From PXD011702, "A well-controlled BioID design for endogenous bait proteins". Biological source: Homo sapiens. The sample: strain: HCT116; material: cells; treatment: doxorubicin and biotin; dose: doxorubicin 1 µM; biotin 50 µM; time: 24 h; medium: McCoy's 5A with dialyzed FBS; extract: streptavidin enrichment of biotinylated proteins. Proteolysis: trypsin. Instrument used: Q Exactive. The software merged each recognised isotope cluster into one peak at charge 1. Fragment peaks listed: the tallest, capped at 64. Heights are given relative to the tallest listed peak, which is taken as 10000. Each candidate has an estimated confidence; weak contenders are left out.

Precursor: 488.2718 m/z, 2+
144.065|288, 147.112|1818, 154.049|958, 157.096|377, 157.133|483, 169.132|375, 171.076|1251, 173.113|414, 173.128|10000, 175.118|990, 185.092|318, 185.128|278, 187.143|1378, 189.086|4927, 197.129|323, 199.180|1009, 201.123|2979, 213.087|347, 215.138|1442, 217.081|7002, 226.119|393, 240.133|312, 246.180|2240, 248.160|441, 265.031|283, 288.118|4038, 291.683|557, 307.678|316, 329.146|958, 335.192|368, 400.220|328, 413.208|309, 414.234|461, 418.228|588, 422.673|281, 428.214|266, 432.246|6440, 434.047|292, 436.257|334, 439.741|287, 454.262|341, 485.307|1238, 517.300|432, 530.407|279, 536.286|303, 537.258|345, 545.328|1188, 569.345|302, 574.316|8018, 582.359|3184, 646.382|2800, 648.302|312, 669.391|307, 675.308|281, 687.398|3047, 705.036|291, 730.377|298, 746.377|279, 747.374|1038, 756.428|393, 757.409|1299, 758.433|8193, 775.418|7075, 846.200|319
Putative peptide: SLETLPSTK
Estimated probability: 99%
Calculated mass: 974.5284 Da
Bonds covered: 7 of 8
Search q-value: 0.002
Protein match: Nucleosome-remodeling factor subunit BPTF (BPTF, Q12830)
Protein positions: 1626-1634
Protein's organism: Homo sapiens
Precursor neutral mass: 974.529 Da
Specificity: one end was not made by the enzyme
Residues the ladder does not order: S1-L2
Explained peaks: y1 at 147.112, a2 at 173.128, b2 at 201.123, y2 at 248.160, y3 at 335.192, y4-H2O at 414.234, y4 at 432.246, y5 at 545.328, y6 at 646.382, y7-H2O at 757.409, y7 at 775.418